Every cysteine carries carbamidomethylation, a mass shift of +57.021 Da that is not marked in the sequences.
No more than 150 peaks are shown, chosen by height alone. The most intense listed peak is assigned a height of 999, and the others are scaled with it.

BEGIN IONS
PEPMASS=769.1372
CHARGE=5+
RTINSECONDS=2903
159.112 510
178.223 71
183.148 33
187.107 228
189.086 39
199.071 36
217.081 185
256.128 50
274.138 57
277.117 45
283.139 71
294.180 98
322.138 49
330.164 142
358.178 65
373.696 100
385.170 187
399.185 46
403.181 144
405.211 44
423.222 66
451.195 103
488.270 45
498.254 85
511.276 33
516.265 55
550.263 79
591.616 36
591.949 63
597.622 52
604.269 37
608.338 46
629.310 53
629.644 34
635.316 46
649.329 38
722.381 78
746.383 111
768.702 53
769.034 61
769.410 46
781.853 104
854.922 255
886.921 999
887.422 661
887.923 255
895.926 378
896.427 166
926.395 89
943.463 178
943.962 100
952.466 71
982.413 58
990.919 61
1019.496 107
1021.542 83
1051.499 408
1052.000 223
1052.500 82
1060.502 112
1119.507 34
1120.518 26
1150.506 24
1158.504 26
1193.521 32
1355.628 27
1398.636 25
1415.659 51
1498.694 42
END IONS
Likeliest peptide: SAYPGQITSNMFCAGYLEGGKDSCQGDSGGPVVCSGK, 90%
Modified residues: only the fixed ones
Molecular formula: C159H245N45O58S4
Theoretical neutral mass: 3840.6488 Da
Matched intensity: 14%
Bond coverage: 10 of 36
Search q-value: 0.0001
Protein's organism: Bos taurus
Precursor neutral mass: 3840.650 Da
Fragment annotation:
ion	m/z
y4	451.195
y5	550.263
y6	649.329
y7	746.383
y7++	373.696
y12	1119.507
y19++	926.395
y20++	990.919
b3	322.138
b6	604.269
b11	1150.506
y2-NH3	187.107
y3-NH3	274.138
y20-NH3++	982.413
y12 M+1	1120.518

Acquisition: The biological source of the sample is Mycolicibacterium smegmatis. Conditions of this sample: material: cells; genotype: ApeB-FLAG; treatment: anhydrotetracycline induction; dose: 10 ng/mL anhydrotetracycline; time: stationary phase (24 h); medium: Middlebrook 7H9 with 0.2% glycerol and 0.05% Tween 80; extract: anti-FLAG immunoprecipitation eluate. Protease: trypsin. How were the spectra acquired? On Orbitrap Fusion Lumos, using HCD.